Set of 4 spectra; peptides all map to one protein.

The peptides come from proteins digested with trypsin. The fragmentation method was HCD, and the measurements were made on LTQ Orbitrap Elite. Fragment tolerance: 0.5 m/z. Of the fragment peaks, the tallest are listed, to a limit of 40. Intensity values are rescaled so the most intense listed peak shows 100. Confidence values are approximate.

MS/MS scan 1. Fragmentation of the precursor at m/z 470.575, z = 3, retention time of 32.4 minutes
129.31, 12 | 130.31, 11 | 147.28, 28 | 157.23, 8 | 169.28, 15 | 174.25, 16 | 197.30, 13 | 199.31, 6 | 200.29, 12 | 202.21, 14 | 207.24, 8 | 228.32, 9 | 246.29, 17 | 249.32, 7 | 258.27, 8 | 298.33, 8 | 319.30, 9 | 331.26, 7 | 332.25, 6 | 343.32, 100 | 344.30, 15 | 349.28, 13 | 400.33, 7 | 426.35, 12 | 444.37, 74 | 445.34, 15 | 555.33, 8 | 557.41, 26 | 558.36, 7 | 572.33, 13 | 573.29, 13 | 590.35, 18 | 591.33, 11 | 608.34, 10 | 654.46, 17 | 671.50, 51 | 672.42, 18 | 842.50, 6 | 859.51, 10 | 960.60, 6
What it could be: {"NSFTTGMNITPVK": "secure, 99%"}
Interpreted peaks:
147.28,y1
174.25,a2
202.21,b2
228.32,y2-18
246.29,y2
331.26,b3-18
343.32,y3
349.28,b3
426.35,y4-18
444.37,y4
445.34,y4+i
557.41,y5
558.36,y5+i
590.35,b6-18
608.34,b6
654.46,y6-17
671.50,y6
672.42,y6+i
842.50,y8-17
859.51,y8
960.60,y9

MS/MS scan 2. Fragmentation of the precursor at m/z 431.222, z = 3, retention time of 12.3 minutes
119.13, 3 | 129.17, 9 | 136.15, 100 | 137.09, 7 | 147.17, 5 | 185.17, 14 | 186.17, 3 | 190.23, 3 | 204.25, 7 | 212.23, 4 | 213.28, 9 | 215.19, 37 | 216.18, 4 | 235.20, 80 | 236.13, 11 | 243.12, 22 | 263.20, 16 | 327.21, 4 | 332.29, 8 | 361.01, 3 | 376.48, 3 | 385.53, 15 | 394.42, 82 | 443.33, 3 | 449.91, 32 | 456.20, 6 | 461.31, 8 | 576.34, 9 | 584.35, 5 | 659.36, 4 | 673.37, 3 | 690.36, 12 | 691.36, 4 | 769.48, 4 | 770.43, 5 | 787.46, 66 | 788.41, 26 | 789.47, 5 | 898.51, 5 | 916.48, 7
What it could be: {"YVIEPNDEKGK": "secure, 99%"}
Interpreted peaks:
129.17,y1-18
136.15,Y immonium
147.17,y1
204.25,y2
235.20,a2
263.20,b2
332.29,y3
385.53,y7-18^2
394.42,y7^2
443.33,y4-18
449.91,y8-18^2
461.31,y4
576.34,y5
584.35,b5-18
673.37,y6-17
690.36,y6
691.36,y6+i
769.48,y7-18
770.43,y7-17
787.46,y7
788.41,y7+i
898.51,y8-18
916.48,y8

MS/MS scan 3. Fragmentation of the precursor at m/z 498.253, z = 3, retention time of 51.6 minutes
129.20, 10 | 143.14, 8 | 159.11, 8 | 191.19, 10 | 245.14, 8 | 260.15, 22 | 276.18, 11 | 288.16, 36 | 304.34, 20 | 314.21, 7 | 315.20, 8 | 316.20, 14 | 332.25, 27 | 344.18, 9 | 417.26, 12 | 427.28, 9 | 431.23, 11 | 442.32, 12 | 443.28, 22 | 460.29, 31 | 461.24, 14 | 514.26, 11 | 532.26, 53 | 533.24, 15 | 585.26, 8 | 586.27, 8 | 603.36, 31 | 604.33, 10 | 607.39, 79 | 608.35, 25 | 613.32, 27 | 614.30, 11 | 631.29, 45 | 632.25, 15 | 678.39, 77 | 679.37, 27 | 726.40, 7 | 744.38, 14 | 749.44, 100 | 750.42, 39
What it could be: {"TWEDVIAAFQNAK": "secure, 99%"}
Interpreted peaks:
129.20,y1-18
159.11,W immonium
260.15,a2
288.16,b2
304.34,y5^2
314.21,y3-18
315.20,y3-17
332.25,y3
417.26,b3
442.32,y4-18
443.28,y4-17
460.29,y4
514.26,b4-18
532.26,b4
533.24,b4+i
603.36,y11^2
607.39,y5
608.35,y5+i
613.32,b5-18
614.30,b5-18+i
631.29,b5
632.25,b5+i
678.39,y6
679.37,y6+i
726.40,b6-18
744.38,b6
749.44,y7
750.42,y7+i

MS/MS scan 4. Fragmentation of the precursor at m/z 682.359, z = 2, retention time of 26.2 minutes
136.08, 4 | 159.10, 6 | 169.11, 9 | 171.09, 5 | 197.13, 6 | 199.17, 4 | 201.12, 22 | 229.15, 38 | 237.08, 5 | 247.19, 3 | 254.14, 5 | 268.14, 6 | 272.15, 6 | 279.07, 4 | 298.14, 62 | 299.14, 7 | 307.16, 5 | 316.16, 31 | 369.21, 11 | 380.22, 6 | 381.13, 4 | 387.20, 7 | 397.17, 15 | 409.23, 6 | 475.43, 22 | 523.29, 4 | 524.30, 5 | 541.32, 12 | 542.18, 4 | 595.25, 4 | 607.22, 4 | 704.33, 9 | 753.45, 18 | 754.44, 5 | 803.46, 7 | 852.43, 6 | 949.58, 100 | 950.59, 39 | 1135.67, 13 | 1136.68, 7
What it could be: {"VESVPVASADYVK": "secure, 99%"}
Interpreted peaks:
136.08,Y immonium
201.12,a2
229.15,b2
298.14,b3-18
316.16,b3
387.20,a4
397.17,b4-18
409.23,y3
475.43,y9^2
524.30,y4
595.25,y5
753.45,y7
754.44,y7+i
852.43,y8
949.58,y9
950.59,y9+i
1135.67,y11
1136.68,y11+i

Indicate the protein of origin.
Extracellular solute-binding protein family 1 (Ccel_2112, B8I424, Ruminiclostridium cellulolyticum).

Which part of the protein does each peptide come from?
VESVPVASADYVK (90-102), TWEDVIAAFQNAK (201-213), YVIEPNDEKGK (299-309), NSFTTGMNITPVK (357-369).

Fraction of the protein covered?
The peptides cover 50 of the 449 residues, i.e. 11%.